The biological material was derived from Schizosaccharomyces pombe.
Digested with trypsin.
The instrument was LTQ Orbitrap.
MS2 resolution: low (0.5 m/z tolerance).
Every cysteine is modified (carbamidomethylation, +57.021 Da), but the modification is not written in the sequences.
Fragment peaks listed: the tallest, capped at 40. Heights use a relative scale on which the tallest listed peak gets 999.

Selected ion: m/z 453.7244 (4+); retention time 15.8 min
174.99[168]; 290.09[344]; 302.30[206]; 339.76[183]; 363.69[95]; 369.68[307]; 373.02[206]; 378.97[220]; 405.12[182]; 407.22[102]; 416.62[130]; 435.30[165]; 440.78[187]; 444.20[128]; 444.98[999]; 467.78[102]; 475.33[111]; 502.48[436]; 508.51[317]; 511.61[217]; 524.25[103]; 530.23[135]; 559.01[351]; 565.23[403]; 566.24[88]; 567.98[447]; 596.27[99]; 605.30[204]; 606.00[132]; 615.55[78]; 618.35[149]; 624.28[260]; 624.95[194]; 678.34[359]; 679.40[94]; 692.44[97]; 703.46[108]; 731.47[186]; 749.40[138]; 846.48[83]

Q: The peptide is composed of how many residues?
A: Peptide length = 15 residues.

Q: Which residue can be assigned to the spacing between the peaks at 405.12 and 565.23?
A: The step is 160.11; cysteine (C) with carbamidomethylation has residue mass 160.03 and matches it.

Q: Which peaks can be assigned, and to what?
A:
174.99: y1 +R
290.09: y2 +D
405.12: y3 +D
565.23: y4 +C
678.34: y5 +I
339.76: y5(2+)
605.30: y10(2+)
530.23: y13(3+) +LHQ
475.33: b4
302.30: b5(2+) +Q
467.78: b8(2+) +PPH
511.61: b9(2+) +S
567.98: b10(2+) +I
378.97: b10(3+)
624.28: b11(2+) +I
416.62: b11(3+)
559.01: b10-H2O(2+)
615.55: b11-H2O(2+)
508.51: y8(2+) or b13(3+)
566.24: y4 13C
679.40: y5 13C

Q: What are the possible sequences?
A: SHLHQPPHSIICDDR - firm, 99%

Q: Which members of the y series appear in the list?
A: y1, y2, y3, y4, y5, y10 and y13.

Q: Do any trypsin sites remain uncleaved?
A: None were missed.